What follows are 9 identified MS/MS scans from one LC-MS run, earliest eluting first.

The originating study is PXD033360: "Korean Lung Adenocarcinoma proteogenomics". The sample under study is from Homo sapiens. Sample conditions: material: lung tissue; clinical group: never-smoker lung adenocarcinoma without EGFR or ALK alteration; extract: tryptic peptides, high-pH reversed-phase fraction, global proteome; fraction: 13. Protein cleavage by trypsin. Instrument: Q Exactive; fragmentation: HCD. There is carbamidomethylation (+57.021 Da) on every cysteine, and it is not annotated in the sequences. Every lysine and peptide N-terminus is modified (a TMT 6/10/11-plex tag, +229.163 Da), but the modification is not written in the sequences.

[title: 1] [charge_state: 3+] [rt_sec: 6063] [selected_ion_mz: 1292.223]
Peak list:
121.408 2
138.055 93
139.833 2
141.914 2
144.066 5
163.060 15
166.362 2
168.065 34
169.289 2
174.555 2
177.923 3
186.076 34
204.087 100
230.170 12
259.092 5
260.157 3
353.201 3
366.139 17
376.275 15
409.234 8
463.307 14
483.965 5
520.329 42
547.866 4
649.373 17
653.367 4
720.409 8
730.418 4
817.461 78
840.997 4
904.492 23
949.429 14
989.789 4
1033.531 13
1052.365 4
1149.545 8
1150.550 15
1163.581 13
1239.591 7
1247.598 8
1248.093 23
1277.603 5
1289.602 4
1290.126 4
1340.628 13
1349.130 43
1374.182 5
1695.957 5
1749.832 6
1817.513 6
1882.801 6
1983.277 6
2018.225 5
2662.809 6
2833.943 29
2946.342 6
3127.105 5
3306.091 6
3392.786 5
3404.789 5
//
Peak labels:
376.28 → y1 +K
463.31 → y2 +S
520.33 → y3 +G
649.37 → y4 +E
720.41 → y5 +A
817.46 → y6 +P
409.23 → y6^2+
904.49 → y7 +S
1033.53 → y8 +E
138.06 → ox HexNAc fragment
144.07 → ox HexNAc fragment
168.07 → ox HexNAc-2H2O
186.08 → ox HexNAc-H2O
204.09 → ox HexNAc
366.14 → ox HexHexNAc
1247.60 → Y0^2+
1349.13 → Y1^2+
259.09 → int(EE)
230.17 → whole tag
1248.09 → Y0^2+ M+1
Sequences that fit:
* EN[+1378.4757]GTDTVQEEEESPAEGSK selected as M+2 - probable
Intensity explained: 71% | Order not fixed by the main ion series: E1-E11

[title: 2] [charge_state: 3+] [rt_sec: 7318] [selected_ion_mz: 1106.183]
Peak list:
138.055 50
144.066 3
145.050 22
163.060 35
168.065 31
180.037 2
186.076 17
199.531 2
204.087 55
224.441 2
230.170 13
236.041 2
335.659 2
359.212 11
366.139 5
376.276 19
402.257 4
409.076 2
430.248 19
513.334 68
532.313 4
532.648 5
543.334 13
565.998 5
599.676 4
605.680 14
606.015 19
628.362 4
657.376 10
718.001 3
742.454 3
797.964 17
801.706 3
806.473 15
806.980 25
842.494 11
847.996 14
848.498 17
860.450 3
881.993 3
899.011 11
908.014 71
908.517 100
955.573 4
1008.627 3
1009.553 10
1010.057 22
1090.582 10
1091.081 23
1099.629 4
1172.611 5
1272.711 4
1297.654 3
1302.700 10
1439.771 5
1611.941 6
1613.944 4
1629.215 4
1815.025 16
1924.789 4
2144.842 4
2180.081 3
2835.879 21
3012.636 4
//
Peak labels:
376.28 → y1 +K
513.33 → y2 +H
628.36 → y3 +D
842.49 → y5 +TL
955.57 → y6 +I
359.21 → b1 +E
430.25 → b2 +A
543.33 → b3 +I
657.38 → b4 +N
1099.63 → b8
402.26 → a2
138.06 → ox HexNAc fragment
144.07 → ox HexNAc fragment
168.07 → ox HexNAc-2H2O
186.08 → ox HexNAc-H2O
204.09 → ox HexNAc
366.14 → ox HexHexNAc
605.68 → Y1^3+
806.47 → Y0^2+
908.01 → Y1^2+
1009.55 → Y2^2+
1090.58 → Y3^2+
1611.94 → Y0
1815.03 → Y1
230.17 → whole tag
606.02 → Y1^3+ M+1
806.98 → Y0^2+ M+1
908.52 → Y1^2+ M+1
1010.06 → Y2^2+ M+1
1091.08 → Y3^2+ M+1
Sequences that fit:
* EAIN[+1702.5813]ITLDHK selected as M+2 - probable
Intensity explained: 74% | Order not fixed by the main ion series: T6-L7

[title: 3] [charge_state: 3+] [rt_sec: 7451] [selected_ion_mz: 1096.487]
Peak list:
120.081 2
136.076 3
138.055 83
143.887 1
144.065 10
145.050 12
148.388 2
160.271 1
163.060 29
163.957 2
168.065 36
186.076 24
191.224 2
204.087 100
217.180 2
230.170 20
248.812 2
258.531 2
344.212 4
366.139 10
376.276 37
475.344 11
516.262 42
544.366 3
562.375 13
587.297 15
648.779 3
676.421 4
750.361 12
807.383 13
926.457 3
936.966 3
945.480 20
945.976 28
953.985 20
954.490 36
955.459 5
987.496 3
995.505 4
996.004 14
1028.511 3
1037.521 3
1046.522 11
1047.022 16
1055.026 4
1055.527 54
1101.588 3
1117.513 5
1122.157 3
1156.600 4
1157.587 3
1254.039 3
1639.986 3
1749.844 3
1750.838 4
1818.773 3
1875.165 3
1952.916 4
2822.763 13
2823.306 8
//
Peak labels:
376.28 → y1 +K
475.34 → y2 +V
562.38 → y3 +S
676.42 → y4 +N
344.21 → b1 +N
516.26 → b3 +GD
587.30 → b4 +A
750.36 → b5 +Y
807.38 → b6 +G
1117.51 → b8 +FY
544.37 → y3-18
138.06 → ox HexNAc fragment
144.07 → ox HexNAc fragment
168.07 → ox HexNAc-2H2O
186.08 → ox HexNAc-H2O
204.09 → ox HexNAc
366.14 → ox HexHexNAc
953.99 → Y0^2+
1055.53 → Y1^2+
120.08 → immonium F
136.08 → immonium Y
230.17 → whole tag
954.49 → Y0^2+ M+1
Sequences that fit:
* NGDAYGFYN[+1378.4757]NSVK selected as M+2 - probable
Intensity explained: 71% | Order not fixed by the main ion series: G2-D3, F7-Y8

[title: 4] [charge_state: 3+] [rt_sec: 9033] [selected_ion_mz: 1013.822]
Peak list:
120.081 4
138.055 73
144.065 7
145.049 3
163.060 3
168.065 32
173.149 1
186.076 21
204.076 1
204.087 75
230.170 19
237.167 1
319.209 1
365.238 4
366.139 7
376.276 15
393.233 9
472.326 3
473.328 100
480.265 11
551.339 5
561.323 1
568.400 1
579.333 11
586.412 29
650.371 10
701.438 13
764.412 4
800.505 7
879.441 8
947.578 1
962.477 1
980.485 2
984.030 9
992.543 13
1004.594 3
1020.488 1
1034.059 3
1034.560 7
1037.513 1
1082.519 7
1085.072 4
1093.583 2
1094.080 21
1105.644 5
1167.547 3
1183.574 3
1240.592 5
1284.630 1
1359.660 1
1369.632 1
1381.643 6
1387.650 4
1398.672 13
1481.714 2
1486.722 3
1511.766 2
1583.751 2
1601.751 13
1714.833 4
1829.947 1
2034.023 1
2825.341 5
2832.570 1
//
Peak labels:
376.28 → y1 +K
473.33 → y2 +P
237.17 → y2^2+
586.41 → y3 +I
701.44 → y4 +D
800.51 → y5 +V
947.58 → y6 +F
1004.59 → y7 +G
1105.64 → y8 +T
393.23 → b1 +Y
480.27 → b2 +S
579.33 → b3 +V
650.37 → b4 +A
764.41 → b5 +N
879.44 → b6 +D
980.49 → b7 +T
1037.51 → b8 +G
1398.67 → b11 +FVD
1511.77 → b12 +I
568.40 → y3-18
561.32 → b3-18
962.48 → b7-18
1020.49 → b8-17
1167.55 → b9-17
1381.64 → b11-17
365.24 → a1
551.34 → a3
138.06 → ox HexNAc fragment
144.07 → ox HexNAc fragment
168.07 → ox HexNAc-2H2O
186.08 → ox HexNAc-H2O
204.09 → ox HexNAc
366.14 → ox HexHexNAc
992.54 → Y0^2+
1094.08 → Y1^2+
120.08 → immonium F
230.17 → whole tag
Sequences that fit:
* YSVAN[+1054.3700]DTGFVDIPK selected as M+1 - probable
Intensity explained: 85% | Order not fixed by the main ion series: none

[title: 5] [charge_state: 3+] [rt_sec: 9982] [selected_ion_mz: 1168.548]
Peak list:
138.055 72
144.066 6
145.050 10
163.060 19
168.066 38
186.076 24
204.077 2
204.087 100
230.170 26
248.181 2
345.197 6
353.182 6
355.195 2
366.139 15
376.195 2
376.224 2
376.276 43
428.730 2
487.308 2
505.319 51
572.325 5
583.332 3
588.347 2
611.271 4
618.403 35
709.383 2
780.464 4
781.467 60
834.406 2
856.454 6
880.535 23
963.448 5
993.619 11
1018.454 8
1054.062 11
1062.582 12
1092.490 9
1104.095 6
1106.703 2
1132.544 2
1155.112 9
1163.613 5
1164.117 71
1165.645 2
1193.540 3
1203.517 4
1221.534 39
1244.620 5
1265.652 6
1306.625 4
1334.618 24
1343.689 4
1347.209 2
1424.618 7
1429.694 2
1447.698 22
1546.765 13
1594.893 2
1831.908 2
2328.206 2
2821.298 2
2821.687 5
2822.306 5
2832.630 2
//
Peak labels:
376.28 → y1 +K
505.32 → y2 +E
618.40 → y3 +L
781.47 → y4 +Y
880.54 → y5 +V
993.62 → y6 +L
1106.70 → y7 +I
345.20 → b1 +D
1018.45 → b7
1244.62 → b9 +IL
1343.69 → b10 +V
487.31 → y2-18
138.06 → ox HexNAc fragment
144.07 → ox HexNAc fragment
168.07 → ox HexNAc-2H2O
186.08 → ox HexNAc-H2O
204.09 → ox HexNAc
366.14 → ox HexHexNAc
1062.58 → Y0^2+
1164.12 → Y1^2+
1265.65 → Y2^2+
376.22 → int(LVY)
230.17 → whole tag
Sequences that fit:
* DN[+1378.4757]ATEEEILVYLEK selected as M+1 - probable
Intensity explained: 70% | Order not fixed by the main ion series: N2-E7

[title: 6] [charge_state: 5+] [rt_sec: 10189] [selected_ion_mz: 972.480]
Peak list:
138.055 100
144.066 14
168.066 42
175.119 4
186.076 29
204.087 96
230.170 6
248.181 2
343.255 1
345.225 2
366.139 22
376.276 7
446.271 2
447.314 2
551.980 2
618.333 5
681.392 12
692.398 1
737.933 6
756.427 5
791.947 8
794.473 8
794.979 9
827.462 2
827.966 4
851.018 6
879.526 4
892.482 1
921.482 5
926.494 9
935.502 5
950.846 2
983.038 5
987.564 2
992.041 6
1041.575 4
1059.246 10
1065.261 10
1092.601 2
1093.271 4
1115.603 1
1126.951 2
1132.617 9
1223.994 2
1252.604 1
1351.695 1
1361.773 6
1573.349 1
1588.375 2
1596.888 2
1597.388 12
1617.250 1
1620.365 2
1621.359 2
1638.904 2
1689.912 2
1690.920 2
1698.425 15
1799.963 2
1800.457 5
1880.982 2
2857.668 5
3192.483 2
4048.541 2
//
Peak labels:
175.12 → y1 +R
345.23 → y3 +GL
446.27 → y4 +T
921.48 → y8
950.85 → y26^3+
343.26 → b1 +L
1361.77 → b10
681.39 → b10^2+
737.93 → b11^2+ +L
794.47 → b12^2+ +L
851.02 → b13^2+ +L
879.53 → b14^2+ +G
987.56 → b16^2+ +SE
138.06 → ox HexNAc fragment
144.07 → ox HexNAc fragment
168.07 → ox HexNAc-2H2O
186.08 → ox HexNAc-H2O
204.09 → ox HexNAc
366.14 → ox HexHexNAc
1132.62 → Y1^3+
1596.89 → Y0^2+
1698.43 → Y1^2+
1799.96 → Y2^2+
1880.98 → Y3^2+
230.17 → whole tag
794.98 → b12^2+ M+1
1597.39 → Y0^2+ M+1
1800.46 → Y2^2+ M+1
Sequences that fit:
* LSLHRPALEDLLLGSEAN[+1663.6082]LTCTLTGLR selected as M+2 - probable
Intensity explained: 77% | Order not fixed by the main ion series: S2-D10, S15-E16, A17-L19, T20-L23, G25-L26

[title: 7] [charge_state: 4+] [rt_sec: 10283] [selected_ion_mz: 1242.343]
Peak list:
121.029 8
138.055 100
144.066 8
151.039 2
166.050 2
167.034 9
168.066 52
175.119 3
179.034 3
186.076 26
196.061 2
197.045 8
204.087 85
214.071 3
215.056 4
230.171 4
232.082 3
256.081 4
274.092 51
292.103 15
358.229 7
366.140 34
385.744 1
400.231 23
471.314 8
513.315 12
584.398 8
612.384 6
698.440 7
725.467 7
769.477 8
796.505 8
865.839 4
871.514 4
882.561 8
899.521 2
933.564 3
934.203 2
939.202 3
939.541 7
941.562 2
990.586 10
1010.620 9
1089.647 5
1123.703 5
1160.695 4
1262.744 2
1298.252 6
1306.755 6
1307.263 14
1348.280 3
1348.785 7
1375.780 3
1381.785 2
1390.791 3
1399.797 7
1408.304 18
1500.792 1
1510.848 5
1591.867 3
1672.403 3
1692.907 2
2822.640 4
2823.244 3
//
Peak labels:
175.12 → y1 +R
400.23 → y4 +PAG
513.32 → y5 +L
612.38 → y6 +V
725.47 → y7 +L
796.51 → y8 +A
933.56 → y9 +H
990.59 → y10 +G
1089.65 → y11 +V
1160.70 → y12 +A
1375.78 → y14 +NT
358.23 → b1 +Q
471.31 → b2 +L
584.40 → b3 +I
698.44 → b4 +N
769.48 → b5 +A
882.56 → b6 +L
1010.62 → b7 +Q
1123.70 → b8 +I
138.06 → ox HexNAc fragment
144.07 → ox HexNAc fragment
168.07 → ox HexNAc-2H2O
186.08 → ox HexNAc-H2O
204.09 → ox HexNAc
366.14 → ox HexHexNAc
871.51 → Y0^3+
939.20 → Y1^3+
1306.76 → Y0^2+
1408.30 → Y1^2+
230.17 → whole tag
939.54 → Y1^3+ M+1
1307.26 → Y0^2+ M+1
Sequences that fit:
* QLINALQINNTAVGHALVLPAGR, glycosylated (about 2353 Da of glycan, composition uncertain), taking the precursor as the M+1 isotope peak - probable

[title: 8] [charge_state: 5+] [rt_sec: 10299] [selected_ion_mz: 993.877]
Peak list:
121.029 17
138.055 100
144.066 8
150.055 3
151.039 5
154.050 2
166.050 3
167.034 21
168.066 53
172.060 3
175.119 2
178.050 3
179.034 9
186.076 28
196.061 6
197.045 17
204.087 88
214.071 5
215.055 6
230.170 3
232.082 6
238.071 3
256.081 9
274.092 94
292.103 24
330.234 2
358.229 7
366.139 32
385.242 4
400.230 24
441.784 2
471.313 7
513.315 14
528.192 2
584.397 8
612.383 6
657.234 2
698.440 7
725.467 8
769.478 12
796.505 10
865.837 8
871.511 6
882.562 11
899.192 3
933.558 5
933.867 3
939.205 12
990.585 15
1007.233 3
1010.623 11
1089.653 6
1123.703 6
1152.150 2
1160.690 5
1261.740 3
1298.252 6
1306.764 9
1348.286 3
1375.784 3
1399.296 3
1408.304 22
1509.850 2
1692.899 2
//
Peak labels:
175.12 → y1 +R
400.23 → y4 +PAG
513.32 → y5 +L
612.38 → y6 +V
725.47 → y7 +L
796.51 → y8 +A
933.56 → y9 +H
990.59 → y10 +G
1089.65 → y11 +V
1160.69 → y12 +A
1261.74 → y13 +T
1375.78 → y14 +N
358.23 → b1 +Q
471.31 → b2 +L
584.40 → b3 +I
698.44 → b4 +N
769.48 → b5 +A
882.56 → b6 +L
1010.62 → b7 +Q
1123.70 → b8 +I
330.23 → a1
138.06 → ox HexNAc fragment
144.07 → ox HexNAc fragment
168.07 → ox HexNAc-2H2O
186.08 → ox HexNAc-H2O
204.09 → ox HexNAc
366.14 → ox HexHexNAc
528.19 → ox Hex2HexNAc
871.51 → Y0^3+
939.21 → Y1^3+
1306.76 → Y0^2+
1408.30 → Y1^2+
1509.85 → Y2^2+
230.17 → whole tag
Sequences that fit:
* QLINALQINNTAVGHALVLPAGR carrying about 2353 Da of N-glycan of unsettled composition - probable

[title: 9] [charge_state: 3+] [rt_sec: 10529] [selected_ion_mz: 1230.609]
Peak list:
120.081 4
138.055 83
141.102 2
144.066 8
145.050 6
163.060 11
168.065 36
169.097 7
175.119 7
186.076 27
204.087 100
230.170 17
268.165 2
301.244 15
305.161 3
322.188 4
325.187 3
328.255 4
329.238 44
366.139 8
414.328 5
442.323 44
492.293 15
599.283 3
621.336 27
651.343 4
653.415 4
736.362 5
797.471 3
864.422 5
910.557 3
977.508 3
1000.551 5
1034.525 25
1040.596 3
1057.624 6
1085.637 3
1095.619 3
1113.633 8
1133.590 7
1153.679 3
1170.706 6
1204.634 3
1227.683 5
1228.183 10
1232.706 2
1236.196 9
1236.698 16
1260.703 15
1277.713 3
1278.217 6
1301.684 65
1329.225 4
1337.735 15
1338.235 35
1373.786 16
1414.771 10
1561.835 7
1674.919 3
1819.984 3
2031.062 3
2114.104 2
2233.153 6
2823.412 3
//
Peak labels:
175.12 → y1 +R
322.19 → y2 +F
492.29 → y4 +GI
621.34 → y5 +E
736.36 → y6 +D
864.42 → y7 +Q
977.51 → y8 +I
1034.53 → y9 +G
1133.59 → y10 +V
1204.63 → y11 +A
1301.68 → y12 +P
651.34 → y12^2+
1414.77 → y13 +L
1561.84 → y14 +F
1674.92 → y15 +L
329.24 → b1 +V
442.32 → b2 +L
653.42 → b4 +PN
797.47 → b6 +GS
910.56 → b7 +L
1057.62 → b8 +F
1170.71 → b9 +L
305.16 → y2-17
1040.60 → b8-17
1153.68 → b9-17
301.24 → a1
414.33 → a2
138.06 → ox HexNAc fragment
144.07 → ox HexNAc fragment
168.07 → ox HexNAc-2H2O
186.08 → ox HexNAc-H2O
204.09 → ox HexNAc
366.14 → ox HexHexNAc
1236.20 → Y0^2+
1337.74 → Y1^2+
141.10 → int(PA-28)
169.10 → int(PA)
268.17 → int(PAV)
325.19 → int(LPN)
120.08 → immonium F
230.17 → whole tag
1236.70 → Y0^2+ M+1
1338.24 → Y1^2+ M+1
Sequences that fit:
* VLPN[+1216.4229]GSLFLPAVGIQDEGIFR selected as M+2 - probable
Intensity explained: 85% | Order not fixed by the main ion series: P3-N4, G5-S6, G18-I19